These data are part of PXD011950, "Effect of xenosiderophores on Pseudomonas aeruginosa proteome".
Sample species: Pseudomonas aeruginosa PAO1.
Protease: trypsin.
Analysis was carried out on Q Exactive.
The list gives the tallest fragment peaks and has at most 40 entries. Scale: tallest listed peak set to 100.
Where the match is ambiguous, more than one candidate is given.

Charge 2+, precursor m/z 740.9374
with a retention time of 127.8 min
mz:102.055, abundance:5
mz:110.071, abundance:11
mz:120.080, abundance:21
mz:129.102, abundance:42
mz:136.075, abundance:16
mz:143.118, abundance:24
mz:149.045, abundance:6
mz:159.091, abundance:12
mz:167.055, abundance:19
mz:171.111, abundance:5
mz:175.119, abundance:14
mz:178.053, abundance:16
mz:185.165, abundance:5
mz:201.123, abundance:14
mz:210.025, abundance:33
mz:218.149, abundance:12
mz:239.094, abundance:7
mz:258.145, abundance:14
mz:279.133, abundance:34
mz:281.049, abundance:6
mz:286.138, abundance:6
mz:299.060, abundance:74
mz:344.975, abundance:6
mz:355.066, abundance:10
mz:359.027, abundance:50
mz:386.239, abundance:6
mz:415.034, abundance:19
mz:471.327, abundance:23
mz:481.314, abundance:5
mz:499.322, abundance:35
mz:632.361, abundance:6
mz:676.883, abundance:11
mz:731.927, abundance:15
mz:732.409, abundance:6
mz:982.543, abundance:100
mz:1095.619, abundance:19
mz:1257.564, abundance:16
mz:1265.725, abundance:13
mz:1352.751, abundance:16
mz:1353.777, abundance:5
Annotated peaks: 218.149 is y(2) | 982.543 is y(8) | 1095.619 is y(9) | 1265.725 is y(11) | 1352.751 is y(12) | 676.883 is y(12)^2 | 386.239 is b(4) | 499.322 is b(5) | 632.361 is b(11)^2 | 129.102 is y(1)-H2O | 201.123 is y(2)-NH3 | 481.314 is b(5)-H2O | 471.327 is a(5) | 731.927 is precursor-H2O^2 | 258.145 is internal SGL | 159.091 is immonium W
Best candidate: KSGLLPWLRPDAK, 90%
Monoisotopic mass: 1479.8562 Da; Precursor error: +2.7 ppm; Matched intensity: 45%; Cleavages seen: 5 of 12; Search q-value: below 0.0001; Protein: S-adenosylmethionine synthase (metK, Q9I5Z0)